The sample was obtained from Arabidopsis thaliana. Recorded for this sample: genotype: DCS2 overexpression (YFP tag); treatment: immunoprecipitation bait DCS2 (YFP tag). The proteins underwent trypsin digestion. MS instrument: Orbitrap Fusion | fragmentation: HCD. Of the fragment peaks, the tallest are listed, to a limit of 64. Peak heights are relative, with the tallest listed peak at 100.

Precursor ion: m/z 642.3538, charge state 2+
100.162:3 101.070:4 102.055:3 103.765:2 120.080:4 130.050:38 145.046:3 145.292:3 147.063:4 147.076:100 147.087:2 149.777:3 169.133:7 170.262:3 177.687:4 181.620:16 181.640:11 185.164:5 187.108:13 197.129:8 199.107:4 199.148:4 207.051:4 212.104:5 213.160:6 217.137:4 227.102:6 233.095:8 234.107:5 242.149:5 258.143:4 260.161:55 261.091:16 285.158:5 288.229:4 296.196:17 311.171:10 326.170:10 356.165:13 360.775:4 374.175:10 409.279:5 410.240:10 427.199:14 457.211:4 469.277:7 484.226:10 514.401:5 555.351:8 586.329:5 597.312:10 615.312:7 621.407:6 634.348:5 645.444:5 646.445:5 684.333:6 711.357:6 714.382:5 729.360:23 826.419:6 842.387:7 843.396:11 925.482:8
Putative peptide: EMLAGLNPVVIQ
P(correct): 99%
Also possible: -
Formula: C57H98N14O17S
Calculated mass: 1282.6955 Da
Precursor mass error: -1.9 ppm
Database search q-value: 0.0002
Precursor neutral mass: 1282.693 Da
Stretches of unproven order: E1-M2, A4-L6
Fragment assignments:
101.070 → imm(Q)
102.055 → a1+
130.050 → y1-NH3+
147.076 → y1+
169.133 → internal-PV-CO
185.164 → internal-VI-CO
197.129 → internal-PV
212.104 → internal-NP
213.160 → internal-VI
233.095 → a2+
242.149 → y2-H2O+
260.161 → y2+
261.091 → b2+
285.158 → internal-GLN
296.196 → internal-PVV
311.171 → internal-NPV
356.165 → b3-H2O+
374.175 → b3+
409.279 → internal-PVVI
410.240 → internal-NPVV
427.199 → b4-H2O+
484.226 → b5-H2O+
555.351 → y5+
597.312 → b6-H2O+
615.312 → b6+
711.357 → b7-H2O+
729.360 → b7+
826.419 → b8+
925.482 → b9+